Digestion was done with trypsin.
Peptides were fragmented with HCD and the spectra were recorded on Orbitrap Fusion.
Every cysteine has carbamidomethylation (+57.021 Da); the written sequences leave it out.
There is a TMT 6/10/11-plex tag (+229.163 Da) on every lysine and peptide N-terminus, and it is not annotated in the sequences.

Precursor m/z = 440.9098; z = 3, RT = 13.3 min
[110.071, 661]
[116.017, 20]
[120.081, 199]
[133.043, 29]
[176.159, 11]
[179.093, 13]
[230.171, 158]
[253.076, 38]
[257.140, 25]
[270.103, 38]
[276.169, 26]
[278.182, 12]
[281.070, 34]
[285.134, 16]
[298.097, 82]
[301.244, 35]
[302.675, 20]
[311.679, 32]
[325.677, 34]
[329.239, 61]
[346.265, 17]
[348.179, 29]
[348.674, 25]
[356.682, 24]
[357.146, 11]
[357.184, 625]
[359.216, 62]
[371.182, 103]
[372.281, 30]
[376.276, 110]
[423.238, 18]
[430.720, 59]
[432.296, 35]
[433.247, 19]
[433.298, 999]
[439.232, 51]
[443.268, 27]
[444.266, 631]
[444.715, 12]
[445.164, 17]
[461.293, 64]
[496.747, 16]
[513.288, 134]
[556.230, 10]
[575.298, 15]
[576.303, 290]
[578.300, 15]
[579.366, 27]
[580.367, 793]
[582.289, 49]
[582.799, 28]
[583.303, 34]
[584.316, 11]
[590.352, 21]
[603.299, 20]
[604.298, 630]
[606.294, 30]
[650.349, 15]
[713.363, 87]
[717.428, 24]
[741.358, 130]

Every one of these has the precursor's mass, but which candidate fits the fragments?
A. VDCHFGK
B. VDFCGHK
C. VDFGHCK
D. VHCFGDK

Answer: A
Number of matched b and y ions: 13 for A, 5 for B, 5 for C and 3 for D.

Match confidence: 0.99
Fragment annotation:
376.276 y1
433.298 y2
580.367 y3
717.428 y4
359.216 y4²⁺
439.232 y5²⁺
496.747 y6²⁺
329.239 b1
444.266 b2
604.298 b3
741.358 b4
371.182 b4²⁺
444.715 b5²⁺
430.720 y5-NH3²⁺
301.244 a1
576.303 a3
713.363 a4
257.140 internal HF-CO
270.103 internal CH-CO
285.134 internal HF
298.097 internal CH
445.164 internal CHF
110.071 imm(H)
120.081 imm(F)
133.043 imm(C(cam))
230.171 intact tag